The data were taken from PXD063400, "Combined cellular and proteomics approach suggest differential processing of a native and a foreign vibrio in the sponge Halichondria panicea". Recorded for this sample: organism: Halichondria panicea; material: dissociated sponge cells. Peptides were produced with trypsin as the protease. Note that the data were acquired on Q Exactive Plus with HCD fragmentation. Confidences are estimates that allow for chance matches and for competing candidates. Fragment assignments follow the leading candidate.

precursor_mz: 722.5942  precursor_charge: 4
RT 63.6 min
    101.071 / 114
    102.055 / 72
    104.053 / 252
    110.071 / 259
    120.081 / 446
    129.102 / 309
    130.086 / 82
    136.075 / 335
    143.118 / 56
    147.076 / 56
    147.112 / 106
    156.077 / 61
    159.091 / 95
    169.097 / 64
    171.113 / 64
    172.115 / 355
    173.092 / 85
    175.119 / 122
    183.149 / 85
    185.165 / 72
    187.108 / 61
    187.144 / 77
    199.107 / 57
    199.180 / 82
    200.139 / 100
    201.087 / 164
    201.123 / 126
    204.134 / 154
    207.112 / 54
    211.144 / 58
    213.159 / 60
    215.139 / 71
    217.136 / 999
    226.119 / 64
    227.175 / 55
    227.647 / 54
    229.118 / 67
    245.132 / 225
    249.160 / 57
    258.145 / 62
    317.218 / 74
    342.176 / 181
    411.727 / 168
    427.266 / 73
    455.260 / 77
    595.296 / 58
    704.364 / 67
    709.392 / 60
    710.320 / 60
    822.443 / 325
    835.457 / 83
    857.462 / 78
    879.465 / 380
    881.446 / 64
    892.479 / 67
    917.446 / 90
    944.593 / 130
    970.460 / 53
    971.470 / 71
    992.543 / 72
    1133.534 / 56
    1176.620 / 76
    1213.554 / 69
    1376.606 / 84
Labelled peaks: [(147.112, "y1+ +K"), (204.134, "y2+ +G"), (317.218, "y3+ +L"), (595.296, "y5+ +M(+15.99)M"), (710.320, "y6+ +D"), (1213.554, "y10+"), (1376.606, "y11+ +Y"), (245.132, "b2+ +MI"), (129.102, "y1-H2O+"), (130.086, "y1-NH3+"), (187.108, "y2-NH3+"), (217.136, "a2+"), (143.118, "LG-CO internal"), (171.113, "LG internal"), (173.092, "AE-CO internal"), (187.144, "TI-CO internal"), (201.087, "AE internal"), (201.123, "EV-CO internal"), (215.139, "TI internal"), (229.118, "EV internal"), (102.055, "imm E"), (104.053, "imm M"), (110.071, "imm H"), (120.081, "imm F"), (136.075, "imm Y")]
Suggested sequence: MIAEVDKNNSGTIHYNEFLDM(+15.99)MLGK selected as M+1
Reliability: 0.50
Alternative assignments: MIAEVDKNNSGTIHYNEFLDMM(+15.99)LGK selected as M+1, 0.40
These differ only in where the modification sits.
Observed mass: 2886.348 Da (M+1 peak)